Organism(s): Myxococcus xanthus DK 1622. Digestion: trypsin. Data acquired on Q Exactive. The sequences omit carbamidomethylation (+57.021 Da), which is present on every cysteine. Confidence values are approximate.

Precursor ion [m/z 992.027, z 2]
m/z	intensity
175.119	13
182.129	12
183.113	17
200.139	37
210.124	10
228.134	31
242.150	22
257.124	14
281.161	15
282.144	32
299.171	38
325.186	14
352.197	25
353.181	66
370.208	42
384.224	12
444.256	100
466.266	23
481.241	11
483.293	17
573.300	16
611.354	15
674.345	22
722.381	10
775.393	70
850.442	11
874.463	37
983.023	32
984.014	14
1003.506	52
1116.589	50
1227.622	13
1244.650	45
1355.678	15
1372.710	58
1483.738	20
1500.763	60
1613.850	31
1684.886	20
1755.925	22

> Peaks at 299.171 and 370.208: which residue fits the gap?
The gap comes to 71.037. The residue that fits is alanine (A), residue mass 71.037.

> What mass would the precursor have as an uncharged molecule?
First m/z − 1.00728, then × 2: 1982.039 Da.

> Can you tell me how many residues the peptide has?
Peptide length = 18 residues.

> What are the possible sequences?
QVAALQQQLEVTTEPTAR (confidence 0.99)

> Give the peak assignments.
175.119 = y1, 444.256 = y4, 573.300 = y5, 674.345 = y6, 775.393 = y7, 874.463 = y8, 1003.506 = y9, 1116.589 = y10, 1244.650 = y11, 1372.710 = y12, 1500.763 = y13, 1613.850 = y14, 1684.886 = y15, 1755.925 = y16, 228.134 = b2, 299.171 = b3, 370.208 = b4, 483.293 = b5, 611.354 = b6, 1227.622 = y11-NH3, 1355.678 = y12-NH3, 1483.738 = y13-NH3, 210.124 = b2-H2O, 281.161 = b3-H2O, 282.144 = b3-NH3, 352.197 = b4-H2O, 353.181 = b4-NH3, 466.266 = b5-NH3, 722.381 = b7-NH3, 850.442 = b8-NH3, 200.139 = a2, 983.023 = parent-H2O++, 242.150 = internal LQ, 257.124 = internal QQ, 384.224 = internal AALQ

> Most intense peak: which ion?
Ion y4 is the peak at m/z 444.256: the last 4 residues (PTAR), charge 1+.

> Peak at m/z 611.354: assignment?
m/z 611.354 represents b6, namely the first 6 residues (QVAALQ), charge 1+.

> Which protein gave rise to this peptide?
Adventurous gliding motility protein AgmK (agmK, Q1D2V1), residues 482 to 499.